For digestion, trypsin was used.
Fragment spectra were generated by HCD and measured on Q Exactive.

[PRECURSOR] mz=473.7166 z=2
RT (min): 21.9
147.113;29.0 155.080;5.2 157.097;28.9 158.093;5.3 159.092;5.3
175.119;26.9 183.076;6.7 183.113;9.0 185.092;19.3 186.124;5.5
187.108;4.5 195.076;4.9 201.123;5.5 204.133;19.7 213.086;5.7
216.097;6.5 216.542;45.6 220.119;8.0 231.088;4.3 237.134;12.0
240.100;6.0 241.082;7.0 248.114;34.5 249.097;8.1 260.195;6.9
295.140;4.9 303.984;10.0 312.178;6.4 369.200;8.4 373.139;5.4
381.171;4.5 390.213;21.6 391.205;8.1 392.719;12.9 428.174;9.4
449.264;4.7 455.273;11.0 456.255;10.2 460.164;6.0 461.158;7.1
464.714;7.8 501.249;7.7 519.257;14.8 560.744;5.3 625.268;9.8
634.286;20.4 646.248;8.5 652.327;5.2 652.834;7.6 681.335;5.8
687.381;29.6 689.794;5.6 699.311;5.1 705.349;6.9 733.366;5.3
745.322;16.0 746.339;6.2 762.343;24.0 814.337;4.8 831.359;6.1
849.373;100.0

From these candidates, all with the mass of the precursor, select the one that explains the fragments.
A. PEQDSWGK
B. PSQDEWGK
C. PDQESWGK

It is B, PSQDEWGK.

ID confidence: 99%
Labelled peaks: y_1 at 147.113; a_2 at 157.097; W immonium at 159.092; b_2 at 185.092; y_2-H2O at 186.124; y_2-NH3 at 187.108; y_2 at 204.133; int(SQ) at 216.097; b_3-H2O at 295.140; y_3 at 390.213; b_4 at 428.174; int(SQDE) at 460.164; precursor-H2O²⁺ at 464.714; y_4-H2O at 501.249; y_4 at 519.257; y_5 at 634.286; y_6-NH3 at 745.322; y_6 at 762.343; y_7-H2O at 831.359; y_7 at 849.373